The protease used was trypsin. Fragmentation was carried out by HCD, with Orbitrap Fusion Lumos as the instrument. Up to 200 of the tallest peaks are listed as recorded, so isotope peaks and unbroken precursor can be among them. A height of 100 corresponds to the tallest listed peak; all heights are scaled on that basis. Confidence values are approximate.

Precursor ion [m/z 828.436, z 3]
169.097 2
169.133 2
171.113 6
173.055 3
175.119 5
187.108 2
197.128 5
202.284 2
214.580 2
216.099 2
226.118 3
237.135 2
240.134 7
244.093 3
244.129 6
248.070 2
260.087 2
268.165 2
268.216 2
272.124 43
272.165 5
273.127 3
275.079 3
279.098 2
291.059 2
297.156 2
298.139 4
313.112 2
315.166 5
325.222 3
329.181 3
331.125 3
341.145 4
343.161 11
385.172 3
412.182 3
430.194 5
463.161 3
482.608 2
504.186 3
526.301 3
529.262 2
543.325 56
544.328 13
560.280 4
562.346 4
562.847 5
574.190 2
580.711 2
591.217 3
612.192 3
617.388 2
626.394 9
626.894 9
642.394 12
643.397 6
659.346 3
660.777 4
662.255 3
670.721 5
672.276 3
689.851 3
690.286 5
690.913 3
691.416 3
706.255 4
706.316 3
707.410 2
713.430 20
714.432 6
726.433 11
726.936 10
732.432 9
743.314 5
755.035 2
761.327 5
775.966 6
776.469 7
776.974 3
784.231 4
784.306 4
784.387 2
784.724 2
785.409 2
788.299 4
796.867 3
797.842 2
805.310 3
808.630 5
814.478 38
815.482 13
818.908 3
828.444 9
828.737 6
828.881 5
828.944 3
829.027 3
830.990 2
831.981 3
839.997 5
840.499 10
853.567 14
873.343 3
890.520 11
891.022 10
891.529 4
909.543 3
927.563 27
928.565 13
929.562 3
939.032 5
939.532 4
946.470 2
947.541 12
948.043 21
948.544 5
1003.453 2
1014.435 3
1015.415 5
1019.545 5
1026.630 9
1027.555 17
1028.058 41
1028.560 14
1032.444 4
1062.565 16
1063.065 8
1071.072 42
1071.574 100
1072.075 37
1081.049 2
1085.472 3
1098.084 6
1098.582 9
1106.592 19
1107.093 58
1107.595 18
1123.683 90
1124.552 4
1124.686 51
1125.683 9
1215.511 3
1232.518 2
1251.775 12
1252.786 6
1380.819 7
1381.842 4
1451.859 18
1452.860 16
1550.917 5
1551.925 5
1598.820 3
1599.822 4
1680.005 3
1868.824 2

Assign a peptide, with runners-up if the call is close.
- GDVASC(+57.02)NTQVAEKPVLTAVPGITR: 0.99

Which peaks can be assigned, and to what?
int(PV-CO) (169.133), int(VA) (171.113), b2 (173.055), y1 (175.119), int(PV) (197.128), int(NT) (216.099), a3 (244.129), int(SC(+57.02)) (248.070), int(AVP) (268.165), b3 (272.124), y5++ (272.165), b3 M+1 (273.127), int(C(+57.02)N) (275.079), a4 (315.166), int(KPV) (325.222), int(TQV) (329.181), b4 (343.161), b5-H2O (412.182), b5 (430.194), int(SC(+57.02)NT) (463.161), int(C(+57.02)NTQ) (504.186), y5-NH3 (526.301), y5 (543.325), y5 M+1 (544.328), y11++ (562.346), y11++ M+1 (562.847), y12-H2O++ (617.388), y12++ (626.394), y12++ M+1 (626.894), y6 (642.394), y6 M+1 (643.397), y13++ (690.913), y13++ M+1 (691.416), y7 (713.430), y7 M+1 (714.432), y14++ (726.433), y14++ M+1 (726.936), y15++ (775.966), y15++ M+1 (776.469), y15++ M+2 (776.974), b8 (805.310), y8 (814.478), y8 M+1 (815.482), y16-H2O++ (830.990), y16++ (839.997), y16++ M+1 (840.499), y17++ (890.520), y17++ M+1 (891.022), y17++ M+2 (891.529), y9 (927.563), y9 M+1 (928.565), y9 M+2 (929.562), y18-NH3++ (939.032), y18-NH3++ M+1 (939.532), y18++ (947.541), y18++ M+1 (948.043), y18++ M+2 (948.544), b10-H2O (1014.435), b10-NH3 (1015.415), y10 (1026.630), y19++ (1027.555), y19++ M+1 (1028.058), y19++ M+2 (1028.560), b10 (1032.444), y20-NH3++ (1062.565), y20-NH3++ M+1 (1063.065), y20++ (1071.072), y20++ M+1 (1071.574), y20++ M+2 (1072.075), b11-H2O (1085.472), y21-NH3++ (1098.084), y21-NH3++ M+1 (1098.582), y21++ (1106.592), y11 (1123.683), y11 M+1 (1124.686), y11 M+2 (1125.683), b12 (1232.518), y12 (1251.775), y12 M+1 (1252.786), y13 (1380.819), y14 (1451.859), y14 M+1 (1452.860), y15 (1550.917), y15 M+1 (1551.925)

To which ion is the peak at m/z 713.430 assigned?
m/z 713.430 corresponds to y7, i.e. the last 7 residues (AVPGITR), charge 1+.

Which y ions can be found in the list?
y1, y5, y6, y7, y8, y9, y10, y11, y12, y13, y14, y15, y16, y17, y18, y19, y20 and y21.

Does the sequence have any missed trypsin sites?
Count: 0.